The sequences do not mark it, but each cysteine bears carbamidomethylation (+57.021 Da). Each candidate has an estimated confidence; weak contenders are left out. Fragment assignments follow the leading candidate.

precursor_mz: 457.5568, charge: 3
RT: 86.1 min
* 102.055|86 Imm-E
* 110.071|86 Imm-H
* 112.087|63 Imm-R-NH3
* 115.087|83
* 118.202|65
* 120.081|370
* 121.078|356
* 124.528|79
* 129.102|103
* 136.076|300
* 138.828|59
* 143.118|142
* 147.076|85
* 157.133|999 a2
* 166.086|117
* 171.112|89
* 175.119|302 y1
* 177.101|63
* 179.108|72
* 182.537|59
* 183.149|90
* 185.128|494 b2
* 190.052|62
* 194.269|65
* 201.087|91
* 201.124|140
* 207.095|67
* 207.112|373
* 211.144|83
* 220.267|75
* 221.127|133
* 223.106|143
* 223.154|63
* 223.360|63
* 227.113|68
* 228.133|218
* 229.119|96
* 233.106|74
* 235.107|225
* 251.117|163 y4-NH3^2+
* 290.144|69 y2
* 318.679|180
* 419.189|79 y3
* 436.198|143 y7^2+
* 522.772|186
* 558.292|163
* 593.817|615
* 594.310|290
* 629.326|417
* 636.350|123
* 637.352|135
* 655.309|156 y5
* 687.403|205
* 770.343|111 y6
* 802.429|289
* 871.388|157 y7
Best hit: ALDSLTDHVEDR, high
Formula: C56H91N17O23
Monoisotopic mass: 1369.6474 Da
Matched intensity: 30%
Bond coverage: 7 of 11
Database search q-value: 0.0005
Taxon: Physcomitrium patens

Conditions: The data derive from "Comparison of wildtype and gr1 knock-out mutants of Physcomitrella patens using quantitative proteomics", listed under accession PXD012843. The sample was obtained from Physcomitrium patens. Recorded for this sample: material: protonema; treatment: high light; time: 1 h; mixed genotypes: wild type background (plastid roGFP2 sensor line) and gr1 knockout. Cleaved with trypsin. Instrument: Q Exactive; fragmentation: HCD.